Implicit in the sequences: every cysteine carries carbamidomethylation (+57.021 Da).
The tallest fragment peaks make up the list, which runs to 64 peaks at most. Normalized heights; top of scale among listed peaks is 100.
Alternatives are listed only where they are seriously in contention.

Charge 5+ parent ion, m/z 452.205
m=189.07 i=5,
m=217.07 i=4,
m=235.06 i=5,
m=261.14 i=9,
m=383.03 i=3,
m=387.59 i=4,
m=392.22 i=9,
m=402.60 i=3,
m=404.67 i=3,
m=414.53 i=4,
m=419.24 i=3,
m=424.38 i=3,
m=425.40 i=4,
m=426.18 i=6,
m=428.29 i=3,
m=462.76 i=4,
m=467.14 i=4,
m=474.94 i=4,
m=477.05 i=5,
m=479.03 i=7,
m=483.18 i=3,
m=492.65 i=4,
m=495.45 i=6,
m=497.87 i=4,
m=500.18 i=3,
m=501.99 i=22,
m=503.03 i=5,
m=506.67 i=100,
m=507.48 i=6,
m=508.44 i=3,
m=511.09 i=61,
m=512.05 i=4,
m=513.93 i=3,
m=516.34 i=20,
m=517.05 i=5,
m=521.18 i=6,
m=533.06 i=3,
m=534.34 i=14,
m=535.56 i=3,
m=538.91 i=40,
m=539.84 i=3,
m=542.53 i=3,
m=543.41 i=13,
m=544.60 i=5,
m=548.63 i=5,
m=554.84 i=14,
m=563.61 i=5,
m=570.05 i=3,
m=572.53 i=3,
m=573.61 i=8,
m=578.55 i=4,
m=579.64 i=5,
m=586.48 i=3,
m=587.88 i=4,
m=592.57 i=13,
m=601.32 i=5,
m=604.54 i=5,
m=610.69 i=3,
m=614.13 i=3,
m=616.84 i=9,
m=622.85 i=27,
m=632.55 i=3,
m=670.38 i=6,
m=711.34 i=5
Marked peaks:
m/z 261.14: y3 +GGK
m/z 392.22: y4 +M
m/z 521.18: y5 +E
m/z 516.34: y14³⁺
m/z 554.84: y15³⁺ +D
m/z 217.07: b2 +SE
m/z 483.18: b4 +EH
m/z 711.34: b6 +ID
m/z 622.85: b16³⁺
Ranking:
- SEEHIDSKEHAKESEEMGGK: 99%
Calculated monoisotopic mass: 2255.9965 Da
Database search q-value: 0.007
Protein's organism: Mus musculus
Order taken from the database: S1-E2, E3-H4, S7-E15, G18-K20

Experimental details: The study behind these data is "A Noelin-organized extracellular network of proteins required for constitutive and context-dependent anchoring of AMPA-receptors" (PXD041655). The study's record names Mus musculus and Rattus norvegicus. Experimental condition: method: Orbitrap Elite, nanoLC-MS/MS, CID top-10, positive; genotype: wild type; treatment: affinity purification with anti-GluA1-4 antibody mix. Proteolysis was carried out with trypsin. Dissociation method: CID. Fragment masses are of low resolution, good to about 0.5 m/z.